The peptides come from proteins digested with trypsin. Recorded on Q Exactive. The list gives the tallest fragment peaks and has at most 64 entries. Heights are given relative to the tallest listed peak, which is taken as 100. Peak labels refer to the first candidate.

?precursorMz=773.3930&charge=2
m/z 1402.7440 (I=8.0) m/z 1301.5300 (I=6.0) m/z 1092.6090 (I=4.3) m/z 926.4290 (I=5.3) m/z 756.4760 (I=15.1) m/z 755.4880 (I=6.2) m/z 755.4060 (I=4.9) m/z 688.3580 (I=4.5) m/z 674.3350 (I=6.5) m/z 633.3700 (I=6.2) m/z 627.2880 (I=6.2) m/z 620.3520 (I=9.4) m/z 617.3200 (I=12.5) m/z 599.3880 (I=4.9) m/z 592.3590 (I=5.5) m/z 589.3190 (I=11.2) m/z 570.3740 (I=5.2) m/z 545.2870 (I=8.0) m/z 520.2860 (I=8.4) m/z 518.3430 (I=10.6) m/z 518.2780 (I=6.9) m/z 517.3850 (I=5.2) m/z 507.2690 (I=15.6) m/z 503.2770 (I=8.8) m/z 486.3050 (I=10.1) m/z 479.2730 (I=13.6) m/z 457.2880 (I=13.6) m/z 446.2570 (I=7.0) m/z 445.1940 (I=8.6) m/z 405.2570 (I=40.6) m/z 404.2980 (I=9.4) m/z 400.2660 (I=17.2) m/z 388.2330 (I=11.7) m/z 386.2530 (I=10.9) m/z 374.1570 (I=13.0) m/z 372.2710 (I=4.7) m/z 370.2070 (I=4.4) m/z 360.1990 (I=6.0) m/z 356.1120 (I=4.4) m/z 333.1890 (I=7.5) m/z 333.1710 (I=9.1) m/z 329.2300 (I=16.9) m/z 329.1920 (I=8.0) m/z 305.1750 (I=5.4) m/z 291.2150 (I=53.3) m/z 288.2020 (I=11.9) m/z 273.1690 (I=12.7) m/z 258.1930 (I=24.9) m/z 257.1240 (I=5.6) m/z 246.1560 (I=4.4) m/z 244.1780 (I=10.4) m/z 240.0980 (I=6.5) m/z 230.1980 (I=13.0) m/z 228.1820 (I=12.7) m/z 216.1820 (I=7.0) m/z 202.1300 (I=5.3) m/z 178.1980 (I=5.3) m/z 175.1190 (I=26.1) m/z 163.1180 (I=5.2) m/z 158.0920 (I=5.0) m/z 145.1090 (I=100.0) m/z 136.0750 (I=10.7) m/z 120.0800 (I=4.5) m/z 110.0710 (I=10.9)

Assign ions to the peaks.
120.0800 is immonium F, 136.0750 is immonium Y, 145.1090 is intact tag, 273.1690 is b1, 291.2150 is y1, 360.1990 is b2, 388.2330 is y2-NH3, 405.2570 is y2, 479.2730 is a3, 507.2690 is b3, 520.2860 is y3, 592.3590 is a4, 620.3520 is b4, 926.4290 is y6

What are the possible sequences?
[iTRAQ4plex]-QSFLYNEDNK[iTRAQ4plex]
Conf.: 0.99

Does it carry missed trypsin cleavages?
Count: 0.